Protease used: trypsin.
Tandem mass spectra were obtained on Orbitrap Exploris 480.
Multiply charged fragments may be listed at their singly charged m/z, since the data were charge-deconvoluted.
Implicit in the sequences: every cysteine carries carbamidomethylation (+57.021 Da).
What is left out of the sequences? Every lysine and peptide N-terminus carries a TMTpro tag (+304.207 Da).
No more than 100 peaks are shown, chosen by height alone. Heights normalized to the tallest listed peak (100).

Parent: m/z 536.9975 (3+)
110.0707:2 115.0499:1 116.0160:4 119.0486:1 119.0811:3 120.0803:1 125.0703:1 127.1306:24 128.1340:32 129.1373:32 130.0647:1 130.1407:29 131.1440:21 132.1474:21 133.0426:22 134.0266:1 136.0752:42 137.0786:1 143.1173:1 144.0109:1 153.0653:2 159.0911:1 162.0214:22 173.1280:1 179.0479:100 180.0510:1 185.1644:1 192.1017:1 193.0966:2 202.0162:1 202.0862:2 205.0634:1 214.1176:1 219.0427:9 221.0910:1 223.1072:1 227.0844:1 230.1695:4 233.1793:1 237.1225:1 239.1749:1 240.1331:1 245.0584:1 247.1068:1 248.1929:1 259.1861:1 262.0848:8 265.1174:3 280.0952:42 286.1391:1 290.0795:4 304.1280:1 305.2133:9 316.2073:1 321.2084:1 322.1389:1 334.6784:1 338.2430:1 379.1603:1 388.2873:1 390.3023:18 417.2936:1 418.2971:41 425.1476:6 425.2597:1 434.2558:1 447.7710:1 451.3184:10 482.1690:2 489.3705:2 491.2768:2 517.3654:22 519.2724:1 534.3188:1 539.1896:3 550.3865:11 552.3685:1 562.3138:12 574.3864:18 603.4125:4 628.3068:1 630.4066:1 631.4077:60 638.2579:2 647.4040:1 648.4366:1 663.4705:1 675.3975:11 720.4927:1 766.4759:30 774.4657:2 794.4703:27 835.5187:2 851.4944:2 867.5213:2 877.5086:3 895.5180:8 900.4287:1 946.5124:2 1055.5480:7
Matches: {"EGAIVN(+0.98)GIVK": 0.80}
Neutral mass: 1607.971 Da
Ions assigned: reporter ion = 127.1306, reporter ion = 128.1340, reporter ion = 129.1373, reporter ion = 130.1407, reporter ion = 131.1440, reporter ion = 132.1474, whole tag = 305.2133, b1 = 434.2558, y1 = 451.3184, b2 = 491.2768, a3 = 534.3188, y2 = 550.3865, b3 = 562.3138, a4 = 647.4040, y3 = 663.4705, b4 = 675.3975, y4 = 720.4927, b5 = 774.4657, y5 = 835.5187, b7 = 946.5124